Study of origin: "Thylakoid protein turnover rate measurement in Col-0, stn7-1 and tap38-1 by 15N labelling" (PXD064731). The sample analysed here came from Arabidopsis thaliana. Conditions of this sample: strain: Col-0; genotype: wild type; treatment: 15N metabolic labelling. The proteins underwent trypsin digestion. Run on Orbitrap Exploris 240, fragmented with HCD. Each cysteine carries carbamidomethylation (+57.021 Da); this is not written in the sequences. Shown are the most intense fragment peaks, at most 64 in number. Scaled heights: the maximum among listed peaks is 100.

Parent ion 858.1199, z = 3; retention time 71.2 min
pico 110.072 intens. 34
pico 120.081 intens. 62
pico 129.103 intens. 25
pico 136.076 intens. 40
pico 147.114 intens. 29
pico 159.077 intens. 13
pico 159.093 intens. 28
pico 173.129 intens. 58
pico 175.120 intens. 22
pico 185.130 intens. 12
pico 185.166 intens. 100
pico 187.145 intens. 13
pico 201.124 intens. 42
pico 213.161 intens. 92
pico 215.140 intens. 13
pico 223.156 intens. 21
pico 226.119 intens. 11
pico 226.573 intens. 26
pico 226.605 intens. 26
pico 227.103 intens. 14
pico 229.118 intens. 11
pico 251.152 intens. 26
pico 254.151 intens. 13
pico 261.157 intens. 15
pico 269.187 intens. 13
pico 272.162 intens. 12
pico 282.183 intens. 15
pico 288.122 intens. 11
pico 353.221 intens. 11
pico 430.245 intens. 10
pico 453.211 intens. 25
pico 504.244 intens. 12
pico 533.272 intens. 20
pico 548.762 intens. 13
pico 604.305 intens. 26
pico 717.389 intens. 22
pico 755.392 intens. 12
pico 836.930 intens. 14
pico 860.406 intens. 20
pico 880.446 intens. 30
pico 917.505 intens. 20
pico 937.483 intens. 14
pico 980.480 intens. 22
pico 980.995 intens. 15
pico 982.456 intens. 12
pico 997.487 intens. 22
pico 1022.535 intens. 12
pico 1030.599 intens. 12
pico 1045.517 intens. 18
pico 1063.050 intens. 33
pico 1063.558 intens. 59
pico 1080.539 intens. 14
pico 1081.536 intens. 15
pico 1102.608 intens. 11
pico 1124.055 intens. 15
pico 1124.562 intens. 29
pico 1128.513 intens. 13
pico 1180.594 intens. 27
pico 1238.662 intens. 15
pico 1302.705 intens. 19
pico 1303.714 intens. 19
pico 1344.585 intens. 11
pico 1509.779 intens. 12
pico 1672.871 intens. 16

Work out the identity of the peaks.
147.114 = y1 +K, 261.157 = y2 +N, 504.244 = y4 +NE, 860.406 = y7 +DIQ, 997.487 = y8 +H, 1509.779 = y13, 755.392 = y13^2+, 836.930 = y14^2+ +Y, 880.446 = y15^2+ +S, 1080.539 = y19^2+, 1124.055 = y20^2+ +S, 1180.594 = y21^2+ +I, 213.161 = b2 +LV, 1063.558 = b10, 129.103 = y1-18, 185.166 = a2, 254.151 = int. ISA-18, 272.162 = int. ISA, 288.122 = int. SAE, 110.072 = imm H, 136.076 = imm Y, 1124.562 = y20^2+ M+1

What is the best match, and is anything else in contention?
* LVISAESISYGLQTLHDIQNENK, 99%

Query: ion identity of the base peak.
m/z: 185.166 | Ion: a2 | Description: the first 2 residues (LV), charge 1+, minus CO

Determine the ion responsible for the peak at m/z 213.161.
Ion b2 is the peak at m/z 213.161: the first 2 residues (LV), charge 1+.

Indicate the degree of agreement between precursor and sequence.
We calculate m/z 858.1133, so the error is +7.7 ppm.